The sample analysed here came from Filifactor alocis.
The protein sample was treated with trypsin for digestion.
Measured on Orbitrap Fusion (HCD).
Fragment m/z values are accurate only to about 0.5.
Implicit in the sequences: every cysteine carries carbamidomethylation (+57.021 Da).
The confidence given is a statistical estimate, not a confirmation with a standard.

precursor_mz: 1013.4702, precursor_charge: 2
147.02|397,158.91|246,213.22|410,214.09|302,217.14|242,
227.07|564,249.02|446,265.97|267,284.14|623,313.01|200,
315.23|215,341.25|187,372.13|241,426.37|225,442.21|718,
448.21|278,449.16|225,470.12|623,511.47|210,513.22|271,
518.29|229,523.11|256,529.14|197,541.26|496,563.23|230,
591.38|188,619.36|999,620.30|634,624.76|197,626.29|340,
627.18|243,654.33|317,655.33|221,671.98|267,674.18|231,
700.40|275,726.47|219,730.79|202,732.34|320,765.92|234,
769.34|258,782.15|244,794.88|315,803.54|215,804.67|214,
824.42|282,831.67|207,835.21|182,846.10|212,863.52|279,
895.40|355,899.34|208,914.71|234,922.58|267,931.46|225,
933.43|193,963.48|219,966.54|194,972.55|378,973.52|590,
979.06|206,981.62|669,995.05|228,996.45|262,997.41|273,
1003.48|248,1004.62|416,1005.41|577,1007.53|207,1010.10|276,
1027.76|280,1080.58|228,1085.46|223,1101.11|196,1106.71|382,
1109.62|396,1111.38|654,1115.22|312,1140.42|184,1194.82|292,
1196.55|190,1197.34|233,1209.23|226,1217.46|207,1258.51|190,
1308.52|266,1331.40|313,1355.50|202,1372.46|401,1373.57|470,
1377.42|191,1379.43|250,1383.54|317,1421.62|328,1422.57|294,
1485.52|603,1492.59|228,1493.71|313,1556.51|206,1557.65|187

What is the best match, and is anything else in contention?
PEGWALNM(ox)DTYIGNGPFK (confidence 0.99)

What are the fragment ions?
ion	m/z
y1	147.02
immonium W	158.91
b2	227.07
b3-H2O	265.97
b3	284.14
y4	448.21
b4	470.12
a5	513.22
b5-H2O	523.11
b5	541.26
y6	619.36
a6	626.29
b6	654.33
y7	732.34
y8	895.40
y9	996.45
parent-H2O^2	1004.62
y10	1111.38
y11	1258.51
y12-NH3	1355.50
y12	1372.46
y13	1485.52
y14	1556.51
y14 isotope	1557.65

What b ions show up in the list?
b2, b3, b4, b5 and b6.

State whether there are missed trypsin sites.
Zero missed sites.